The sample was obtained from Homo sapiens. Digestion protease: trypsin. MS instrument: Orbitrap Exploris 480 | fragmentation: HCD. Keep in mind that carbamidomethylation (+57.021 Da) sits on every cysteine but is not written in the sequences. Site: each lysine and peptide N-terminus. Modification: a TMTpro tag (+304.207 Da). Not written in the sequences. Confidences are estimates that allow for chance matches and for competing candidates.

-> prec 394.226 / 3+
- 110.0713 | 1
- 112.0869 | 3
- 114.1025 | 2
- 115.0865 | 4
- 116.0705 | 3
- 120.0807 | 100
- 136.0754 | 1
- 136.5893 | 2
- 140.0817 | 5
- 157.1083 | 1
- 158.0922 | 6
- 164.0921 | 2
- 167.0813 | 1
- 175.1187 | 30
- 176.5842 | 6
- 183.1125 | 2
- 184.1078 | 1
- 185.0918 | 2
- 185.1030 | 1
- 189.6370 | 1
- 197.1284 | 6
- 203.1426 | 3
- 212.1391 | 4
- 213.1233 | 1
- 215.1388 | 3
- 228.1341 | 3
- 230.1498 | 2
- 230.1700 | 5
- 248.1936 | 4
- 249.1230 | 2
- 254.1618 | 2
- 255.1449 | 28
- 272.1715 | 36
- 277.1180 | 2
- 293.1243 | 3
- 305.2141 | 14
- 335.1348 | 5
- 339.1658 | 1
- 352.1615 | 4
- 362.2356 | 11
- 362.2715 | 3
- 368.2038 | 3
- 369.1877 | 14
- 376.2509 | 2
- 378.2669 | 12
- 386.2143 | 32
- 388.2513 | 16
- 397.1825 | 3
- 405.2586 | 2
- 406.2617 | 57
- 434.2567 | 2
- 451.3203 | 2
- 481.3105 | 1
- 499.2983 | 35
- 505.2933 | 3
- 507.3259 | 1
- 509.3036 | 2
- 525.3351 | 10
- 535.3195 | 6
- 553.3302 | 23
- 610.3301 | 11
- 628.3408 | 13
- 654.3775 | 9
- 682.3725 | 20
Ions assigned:
- imm(F), 120.0807
- b1, 406.2617
- y2, 272.1715
- y4, 499.2983
- y3, 386.2143
- y1, 175.1187
- y2-NH3, 255.1449
- b2, 553.3302
- b3, 682.3725
- cleaved tag, 305.2141
- y3-NH3, 369.1877
- y5, 628.3408
- a1, 378.2669
- y5-H2O, 610.3301
- a2, 525.3351
- a3, 654.3775
- b2-H2O, 535.3195
- y1-NH3, 158.0922
- imm(R-NH3), 112.0869
- IN internal, 228.1341
- y3-H2O, 368.2038
- y2-H2O, 254.1618
- y2++, 136.5893
- FE internal, 277.1180
- FE-CO internal, 249.1230
- y1-H2O, 157.1083
Interpretation: TFEINPR
Estimated confidence: 0.99
Modifications: only the fixed ones; Chemical formula: C47[13C]7H86N12[15N]2O15; Calculated mass: 1179.6573 Da; Share of listed intensity explained: 79%; Cleavages seen: 6 of 6; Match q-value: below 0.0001; Neutral mass: 1179.656 Da; Residues whose order the peaks leave open: none